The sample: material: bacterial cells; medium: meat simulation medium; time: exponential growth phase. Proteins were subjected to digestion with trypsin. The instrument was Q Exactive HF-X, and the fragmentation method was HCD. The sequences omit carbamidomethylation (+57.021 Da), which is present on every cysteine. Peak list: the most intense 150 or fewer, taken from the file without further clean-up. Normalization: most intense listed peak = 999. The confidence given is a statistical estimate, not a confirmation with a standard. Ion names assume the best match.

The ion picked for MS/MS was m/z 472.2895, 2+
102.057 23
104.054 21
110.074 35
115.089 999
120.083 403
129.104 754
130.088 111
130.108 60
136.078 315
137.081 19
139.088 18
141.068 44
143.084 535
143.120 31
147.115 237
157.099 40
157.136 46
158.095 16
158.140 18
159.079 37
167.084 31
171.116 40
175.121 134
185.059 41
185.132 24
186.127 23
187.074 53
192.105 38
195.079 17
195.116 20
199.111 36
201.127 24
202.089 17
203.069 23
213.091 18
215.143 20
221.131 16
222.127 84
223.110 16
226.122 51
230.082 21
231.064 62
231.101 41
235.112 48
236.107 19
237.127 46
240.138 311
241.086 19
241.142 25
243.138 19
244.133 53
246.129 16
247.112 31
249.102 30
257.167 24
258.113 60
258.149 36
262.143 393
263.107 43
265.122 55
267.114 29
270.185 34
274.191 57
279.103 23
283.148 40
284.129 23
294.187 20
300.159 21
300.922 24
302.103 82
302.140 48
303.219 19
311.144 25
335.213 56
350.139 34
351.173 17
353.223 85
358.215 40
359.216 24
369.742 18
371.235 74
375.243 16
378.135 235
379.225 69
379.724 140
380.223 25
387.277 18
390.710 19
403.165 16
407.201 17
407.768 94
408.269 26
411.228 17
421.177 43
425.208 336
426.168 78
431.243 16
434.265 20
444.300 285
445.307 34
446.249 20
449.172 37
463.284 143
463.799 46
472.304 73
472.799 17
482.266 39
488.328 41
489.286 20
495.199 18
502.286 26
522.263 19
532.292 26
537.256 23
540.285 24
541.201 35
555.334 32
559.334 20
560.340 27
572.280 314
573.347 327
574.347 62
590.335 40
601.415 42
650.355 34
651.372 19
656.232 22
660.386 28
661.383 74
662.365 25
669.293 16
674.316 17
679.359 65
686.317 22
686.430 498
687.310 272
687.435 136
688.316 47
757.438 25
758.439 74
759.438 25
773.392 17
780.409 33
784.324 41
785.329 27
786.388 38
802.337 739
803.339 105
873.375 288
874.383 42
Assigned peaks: 175.121 y1 +R; 274.191 y2 +V; 387.277 y3 +I; 444.300 y4 +G; 573.347 y5 +E; 686.430 y6 +L; 407.768 y7++ +K; 258.149 b2 +EK; 371.235 b3 +L; 158.095 y1-NH3; 257.167 y2-NH3; 555.334 y5-H2O; 240.138 b2-H2O; 353.223 b3-H2O; 482.266 b4-H2O; 102.057 a1; 463.284 precursor-H2O++; 241.142 b2-H2O isotope; 408.269 y7++ isotope; 445.307 y4 isotope; 574.347 y5 isotope; 687.435 y6 isotope
Candidate: EKLEGIVR
How sure: 99%
Next best: none in contention
Formula: C41H74N12O13; Intensity explained: 20%; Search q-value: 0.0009; Organism: Brochothrix thermosphacta; Measured neutral mass: 942.564 Da